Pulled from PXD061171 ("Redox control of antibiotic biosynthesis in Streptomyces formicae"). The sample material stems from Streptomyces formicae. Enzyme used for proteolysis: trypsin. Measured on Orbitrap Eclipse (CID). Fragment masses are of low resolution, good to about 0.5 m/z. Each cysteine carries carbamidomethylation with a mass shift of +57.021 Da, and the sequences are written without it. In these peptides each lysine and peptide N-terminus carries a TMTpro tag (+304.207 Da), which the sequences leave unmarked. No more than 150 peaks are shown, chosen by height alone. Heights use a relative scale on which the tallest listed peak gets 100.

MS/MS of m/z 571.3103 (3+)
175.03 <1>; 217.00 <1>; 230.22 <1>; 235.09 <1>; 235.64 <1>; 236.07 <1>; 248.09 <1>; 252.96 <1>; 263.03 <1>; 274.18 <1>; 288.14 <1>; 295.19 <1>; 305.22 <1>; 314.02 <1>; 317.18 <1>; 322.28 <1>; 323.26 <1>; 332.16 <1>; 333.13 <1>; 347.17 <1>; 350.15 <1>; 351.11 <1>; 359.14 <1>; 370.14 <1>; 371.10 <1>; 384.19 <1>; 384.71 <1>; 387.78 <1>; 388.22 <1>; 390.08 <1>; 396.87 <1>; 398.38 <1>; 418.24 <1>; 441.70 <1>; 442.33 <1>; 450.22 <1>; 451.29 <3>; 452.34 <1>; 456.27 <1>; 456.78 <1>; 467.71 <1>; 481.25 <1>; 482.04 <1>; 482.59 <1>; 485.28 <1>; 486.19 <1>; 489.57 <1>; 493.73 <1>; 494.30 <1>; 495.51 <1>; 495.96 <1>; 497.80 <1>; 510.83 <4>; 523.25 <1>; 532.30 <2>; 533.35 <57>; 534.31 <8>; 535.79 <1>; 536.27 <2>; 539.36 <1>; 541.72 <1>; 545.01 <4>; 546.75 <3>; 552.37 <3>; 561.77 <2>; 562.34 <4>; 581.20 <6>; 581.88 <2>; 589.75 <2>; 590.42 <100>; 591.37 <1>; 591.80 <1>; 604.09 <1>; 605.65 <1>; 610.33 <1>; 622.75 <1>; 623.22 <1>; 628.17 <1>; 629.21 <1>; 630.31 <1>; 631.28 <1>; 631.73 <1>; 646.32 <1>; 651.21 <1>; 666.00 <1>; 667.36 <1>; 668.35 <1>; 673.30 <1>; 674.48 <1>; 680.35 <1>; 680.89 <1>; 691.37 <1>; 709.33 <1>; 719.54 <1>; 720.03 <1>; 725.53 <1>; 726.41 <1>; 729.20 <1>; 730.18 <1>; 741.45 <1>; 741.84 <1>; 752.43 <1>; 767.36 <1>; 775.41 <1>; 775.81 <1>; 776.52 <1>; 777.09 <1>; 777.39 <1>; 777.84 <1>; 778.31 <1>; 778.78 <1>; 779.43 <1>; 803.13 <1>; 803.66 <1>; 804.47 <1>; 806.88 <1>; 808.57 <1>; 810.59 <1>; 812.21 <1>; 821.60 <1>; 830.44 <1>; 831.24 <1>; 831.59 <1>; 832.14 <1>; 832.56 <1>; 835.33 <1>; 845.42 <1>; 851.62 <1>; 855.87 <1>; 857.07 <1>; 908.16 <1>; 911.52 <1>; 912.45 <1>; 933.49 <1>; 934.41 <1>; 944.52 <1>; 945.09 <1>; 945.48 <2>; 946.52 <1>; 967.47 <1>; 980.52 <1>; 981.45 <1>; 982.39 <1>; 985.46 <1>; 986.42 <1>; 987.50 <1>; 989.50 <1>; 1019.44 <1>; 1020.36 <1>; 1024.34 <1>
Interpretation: IDPHDYDTK (99%)
Calculated monoisotopic mass: 1710.9074 Da
Taxon: Streptomyces formicae
Order taken from the database: I1-D2, P3-H4, D5-D7
Fragment annotation: 590.42 -> y7(2+), 533.35 -> b2, 451.29 -> y1, 552.37 -> y2, 945.48 -> y5, 946.52 -> y5 isotope, 452.34 -> y1 isotope